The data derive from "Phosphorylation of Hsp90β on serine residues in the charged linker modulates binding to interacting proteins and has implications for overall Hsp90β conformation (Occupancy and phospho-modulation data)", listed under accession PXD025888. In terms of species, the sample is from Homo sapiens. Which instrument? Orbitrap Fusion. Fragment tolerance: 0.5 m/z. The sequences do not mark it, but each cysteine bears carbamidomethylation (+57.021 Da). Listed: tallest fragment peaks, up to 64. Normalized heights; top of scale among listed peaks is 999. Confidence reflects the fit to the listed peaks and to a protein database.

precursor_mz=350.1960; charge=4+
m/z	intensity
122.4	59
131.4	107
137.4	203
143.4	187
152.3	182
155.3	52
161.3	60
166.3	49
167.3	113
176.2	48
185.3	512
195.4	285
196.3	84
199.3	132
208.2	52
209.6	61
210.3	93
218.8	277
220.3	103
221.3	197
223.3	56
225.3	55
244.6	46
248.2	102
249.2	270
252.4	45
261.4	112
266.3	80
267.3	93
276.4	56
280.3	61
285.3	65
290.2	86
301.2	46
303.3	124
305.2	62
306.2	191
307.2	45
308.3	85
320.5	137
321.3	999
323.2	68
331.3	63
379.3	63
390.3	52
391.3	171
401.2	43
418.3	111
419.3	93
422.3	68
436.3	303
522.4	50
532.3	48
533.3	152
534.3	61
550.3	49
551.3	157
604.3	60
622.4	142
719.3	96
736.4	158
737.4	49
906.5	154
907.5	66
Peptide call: LLQHGINADDK[+8.0142]R[+10.0083]
Posterior probability: 99%
Also possible: nothing close
Mods: a heavy SILAC label on K11 and a heavy SILAC label on R12
Chemical formula: C46[13C]12H98N14[15N]6O19
Theoretical neutral mass: 1396.7542 Da
Share of listed intensity explained: 47%
Protein's organism: Homo sapiens
Observed mass: 1396.755 Da
Order not shown by the fragments: G5-I6
Peak annotations: 321.3 = y2, 185.3 = y1, 436.3 = y3, 218.8 = y3(2+), 391.3 = y10(3+), 736.4 = y6, 551.3 = y4, 906.5 = y8, 533.3 = y4-H2O, 622.4 = y5, 303.3 = y2-H2O or y8(3+), 418.3 = y3-H2O, 719.3 = y6-NH3, 907.5 = y8 isotope, 161.3 = y2(2+), 604.3 = y5-H2O, 276.4 = y4(2+), 522.4 = y9(2+), 737.4 = y6 isotope, 532.3 = b5-NH3